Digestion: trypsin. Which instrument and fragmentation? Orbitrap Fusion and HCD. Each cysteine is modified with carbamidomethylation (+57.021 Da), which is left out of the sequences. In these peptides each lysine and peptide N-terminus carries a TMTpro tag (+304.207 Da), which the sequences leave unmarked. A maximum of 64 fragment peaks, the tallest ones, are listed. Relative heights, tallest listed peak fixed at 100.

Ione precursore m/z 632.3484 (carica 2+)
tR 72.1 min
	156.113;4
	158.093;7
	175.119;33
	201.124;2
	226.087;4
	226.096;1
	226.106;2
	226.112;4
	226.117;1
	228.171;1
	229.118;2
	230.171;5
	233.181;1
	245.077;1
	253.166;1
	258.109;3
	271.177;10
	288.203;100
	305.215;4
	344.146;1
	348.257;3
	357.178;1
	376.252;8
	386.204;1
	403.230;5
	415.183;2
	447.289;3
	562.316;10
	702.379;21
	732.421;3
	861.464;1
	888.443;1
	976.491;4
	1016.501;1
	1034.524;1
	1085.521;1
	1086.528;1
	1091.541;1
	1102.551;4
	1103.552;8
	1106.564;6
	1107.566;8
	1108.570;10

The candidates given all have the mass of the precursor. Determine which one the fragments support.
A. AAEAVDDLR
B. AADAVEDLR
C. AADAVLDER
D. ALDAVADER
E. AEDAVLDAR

Answer: B (AADAVEDLR).

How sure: 99%
Ions assigned: 158.09 = y1-NH3 | 175.12 = y1 | 201.12 = internal-VE-CO | 229.12 = internal-VE | 245.08 = internal-ED | 258.11 = internal-ADA | 271.18 = y2-NH3 | 288.20 = y2 | 305.22 = intact tag | 344.15 = internal-VED | 348.26 = a1 | 357.18 = internal-ADAV | 376.25 = b1 | 386.20 = y3-NH3 | 403.23 = y3 | 415.18 = internal-DAVE | 447.29 = b2 | 562.32 = b3 | 702.38 = y6 | 732.42 = b5 | 861.46 = b6 | 888.44 = y8 | 976.49 = b7